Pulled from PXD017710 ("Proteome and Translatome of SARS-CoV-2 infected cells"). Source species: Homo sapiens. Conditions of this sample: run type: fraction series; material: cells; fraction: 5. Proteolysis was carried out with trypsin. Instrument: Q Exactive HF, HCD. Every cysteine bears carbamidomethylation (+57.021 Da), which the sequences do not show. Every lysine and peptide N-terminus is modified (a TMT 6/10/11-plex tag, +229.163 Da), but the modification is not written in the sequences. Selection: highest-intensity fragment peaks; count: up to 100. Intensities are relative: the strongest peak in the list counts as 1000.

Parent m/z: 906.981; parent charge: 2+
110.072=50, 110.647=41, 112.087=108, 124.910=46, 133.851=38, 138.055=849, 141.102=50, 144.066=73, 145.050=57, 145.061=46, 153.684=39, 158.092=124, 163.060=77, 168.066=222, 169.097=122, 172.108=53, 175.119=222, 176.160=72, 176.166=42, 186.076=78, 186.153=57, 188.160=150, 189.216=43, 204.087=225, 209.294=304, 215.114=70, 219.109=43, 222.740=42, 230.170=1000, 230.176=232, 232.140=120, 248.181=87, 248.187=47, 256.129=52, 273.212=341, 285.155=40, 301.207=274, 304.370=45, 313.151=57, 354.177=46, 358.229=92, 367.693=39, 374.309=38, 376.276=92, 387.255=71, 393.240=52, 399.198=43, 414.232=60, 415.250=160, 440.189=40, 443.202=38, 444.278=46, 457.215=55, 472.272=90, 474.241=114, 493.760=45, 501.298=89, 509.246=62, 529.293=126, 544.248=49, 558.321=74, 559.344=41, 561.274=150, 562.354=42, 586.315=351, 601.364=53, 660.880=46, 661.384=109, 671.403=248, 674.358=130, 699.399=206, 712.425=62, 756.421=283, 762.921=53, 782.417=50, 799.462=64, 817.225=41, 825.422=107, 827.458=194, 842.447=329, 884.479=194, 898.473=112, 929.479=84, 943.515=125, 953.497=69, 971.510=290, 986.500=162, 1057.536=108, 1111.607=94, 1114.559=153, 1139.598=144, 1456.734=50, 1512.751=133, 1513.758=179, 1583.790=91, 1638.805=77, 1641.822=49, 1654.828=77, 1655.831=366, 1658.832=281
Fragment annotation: {"immonium R-NH3": 112.087, "internal PA-CO": 141.102, "internal GS": 145.061, "y1-NH3": 158.092, "internal PA": 169.097, "y1": 175.119, "y2-NH3": 215.114, "cleaved tag": 230.170, "y2": 232.140, "internal SPA": 256.129, "a1": 273.212, "internal GGGL": 285.155, "b1": 301.207, "internal AGSP": 313.151, "b2": 358.229, "a3": 387.255, "b3": 415.250, "a4": 444.278, "y5-NH3": 457.215, "b4": 472.272, "y5": 474.241, "a5": 501.298, "b5": 529.293, "y6-NH3": 544.248, "a6": 558.321, "y6": 561.274, "b6": 586.315, "a7": 671.403, "y7": 674.358, "b7": 699.399, "b8": 756.421, "a9": 799.462, "y9-NH3": 825.422, "b9": 827.458, "y9": 842.447, "b10": 884.479, "p-NH3++": 898.473, "y10": 929.479, "a11": 943.515, "b11-H2O": 953.497, "b11": 971.510, "y11": 986.500, "y12": 1057.536, "a13": 1111.607, "y13": 1114.559, "b13": 1139.598, "y19": 1512.751, "y19 13C": 1513.758}
Top candidate: AGGGGGLGAGSPALSGGQGR
Certainty: 99%
Modified residues: only the fixed ones; Chemical formula: C71[13C]4H126N25[15N]O26; Monoisotopic mass: 1811.9441 Da; Intensity explained: 60%; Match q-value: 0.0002; From protein: Ras-related protein Rab-12 (RAB12, Q6IQ22); Position in protein: 11-30; Organism: Homo sapiens; Measured neutral mass: 1811.947 Da; Stretches of unproven order: P12-A13, G16-Q18